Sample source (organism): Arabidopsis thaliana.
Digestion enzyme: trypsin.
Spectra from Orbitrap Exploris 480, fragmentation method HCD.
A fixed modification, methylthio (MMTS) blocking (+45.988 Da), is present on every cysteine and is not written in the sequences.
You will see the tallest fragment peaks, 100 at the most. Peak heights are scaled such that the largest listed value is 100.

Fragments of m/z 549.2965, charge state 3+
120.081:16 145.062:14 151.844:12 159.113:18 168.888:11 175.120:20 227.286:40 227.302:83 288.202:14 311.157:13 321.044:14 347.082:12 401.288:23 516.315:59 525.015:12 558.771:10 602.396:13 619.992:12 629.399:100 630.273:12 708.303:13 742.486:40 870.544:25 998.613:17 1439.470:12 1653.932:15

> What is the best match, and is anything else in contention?
SGSSESLQQLIDIIR
How sure: 99%
Runners-up: none

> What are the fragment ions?
145.062 b2 | 175.120 y1 | 288.202 y2 | 401.288 y3 | 516.315 y4 | 629.399 y5 | 630.273 b7-18 | 742.486 y6 | 870.544 y7 | 998.613 y8

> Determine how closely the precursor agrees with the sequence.
Using the theoretical m/z of 549.2967, one obtains an error of -0.4 ppm.

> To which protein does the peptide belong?
Transcription regulator (NOT1, F4HVV6), residues 1839 to 1853 (other genes whose proteins hold it: 4).